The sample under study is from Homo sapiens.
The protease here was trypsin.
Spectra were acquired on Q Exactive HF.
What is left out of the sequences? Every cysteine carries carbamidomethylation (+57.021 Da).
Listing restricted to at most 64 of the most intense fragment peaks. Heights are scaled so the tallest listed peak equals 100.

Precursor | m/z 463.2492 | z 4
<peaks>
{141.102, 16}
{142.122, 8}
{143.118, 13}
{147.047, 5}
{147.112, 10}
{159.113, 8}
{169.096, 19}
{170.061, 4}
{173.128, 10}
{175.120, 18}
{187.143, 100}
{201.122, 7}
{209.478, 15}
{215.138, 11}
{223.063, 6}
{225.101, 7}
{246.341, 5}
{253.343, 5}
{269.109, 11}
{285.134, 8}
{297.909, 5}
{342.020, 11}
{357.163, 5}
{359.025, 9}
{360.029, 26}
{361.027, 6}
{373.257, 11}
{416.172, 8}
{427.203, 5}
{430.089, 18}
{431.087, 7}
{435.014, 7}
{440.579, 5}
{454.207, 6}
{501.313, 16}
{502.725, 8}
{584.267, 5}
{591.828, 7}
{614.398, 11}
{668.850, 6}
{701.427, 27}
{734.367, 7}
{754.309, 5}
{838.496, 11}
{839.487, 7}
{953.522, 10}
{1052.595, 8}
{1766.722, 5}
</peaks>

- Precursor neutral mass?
  1848.968 Da, obtained as 4 × (m/z − 1.00728).

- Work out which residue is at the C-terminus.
  It is arginine (R).

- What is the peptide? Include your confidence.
  TLPAMHFVDHSLQVVR
Probability correct: 0.99
Other possibilities: nothing close

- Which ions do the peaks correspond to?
  internal PA-CO	141.102
internal PA	169.096
internal SL-CO	173.128
y(1)	175.120
a(2)	187.143
internal SL	201.122
b(2)	215.138
internal MH	269.109
internal HF	285.134
y(3)	373.257
internal MHF	416.172
y(4)	501.313
internal PAMHF	584.267
y(10)-NH3²⁺	591.828
y(5)	614.398
y(11)²⁺	668.850
y(6)	701.427
y(12)²⁺	734.367
y(7)	838.496
y(8)	953.522
y(9)	1052.595

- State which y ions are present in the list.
  y1, y3, y4, y5, y6, y7, y8, y9, y11 and y12.